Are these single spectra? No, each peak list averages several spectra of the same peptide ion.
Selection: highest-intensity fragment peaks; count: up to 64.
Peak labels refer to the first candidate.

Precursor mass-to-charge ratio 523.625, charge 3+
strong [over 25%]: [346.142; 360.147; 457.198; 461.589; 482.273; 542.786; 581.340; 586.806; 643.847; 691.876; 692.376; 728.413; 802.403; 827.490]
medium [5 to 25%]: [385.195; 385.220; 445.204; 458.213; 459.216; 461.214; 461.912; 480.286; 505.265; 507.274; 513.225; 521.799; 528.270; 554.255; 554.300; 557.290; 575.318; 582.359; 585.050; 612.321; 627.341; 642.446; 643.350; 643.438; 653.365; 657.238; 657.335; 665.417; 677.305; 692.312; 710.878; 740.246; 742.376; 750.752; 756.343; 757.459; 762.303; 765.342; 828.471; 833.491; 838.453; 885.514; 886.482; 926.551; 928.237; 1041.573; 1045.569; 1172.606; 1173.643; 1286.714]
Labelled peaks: {"y4": 482.273, "y5": 581.340, "y6": 728.413, "y7": 827.490, "y8": 926.551, "y9": 1041.573, "y10": 1172.606, "y10²⁺": 586.806, "y11²⁺": 643.350, "y12²⁺": 691.876, "y12³⁺": 461.589, "b5": 528.270, "b7": 742.376, "MDV internal": 346.142, "MDVV internal": 445.204, "LMDV internal": 459.216, "y12²⁺ M+1": 692.376}
Proposed peptide: SVPLMDVVFVHGLR
Confidence: confident, 99%
Competing matches: none in contention
Modified residues: none | Chemical formula: C72H117N19O18S | Calculated monoisotopic mass: 1567.8545 Da | Explained intensity: 48% | Order not shown by the fragments: S1-V2, H11-R14

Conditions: The sample was sourced from Zea mays. Fragmentation type: CID.